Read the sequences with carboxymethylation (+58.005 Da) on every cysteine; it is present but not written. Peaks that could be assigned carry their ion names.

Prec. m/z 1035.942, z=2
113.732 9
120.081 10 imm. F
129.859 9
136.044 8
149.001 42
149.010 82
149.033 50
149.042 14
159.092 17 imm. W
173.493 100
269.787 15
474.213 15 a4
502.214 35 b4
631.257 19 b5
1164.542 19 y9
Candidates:
- (-17.03)-QGFWEEFETLQQQECK (60%)
- something unlisted (40%)

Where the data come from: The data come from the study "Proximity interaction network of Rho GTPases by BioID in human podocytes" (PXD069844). The sample under study is from Homo sapiens. Doxycycline-induced BirA-Rho GTPase, 50 uM biotin 16 h, RIPA lysis, streptavidin pulldown, gel stacking band, trypsin digestion, nanoLC 3 h gradient, Orbitrap Fusion HCD, Mascot search. Experimental condition: material: immortalized podocytes, streptavidin pulldown; treatment: BioID bait Cdc42; genotype: wild type. Peptides were produced with trypsin as the protease. What were the spectra measured on? Orbitrap Fusion.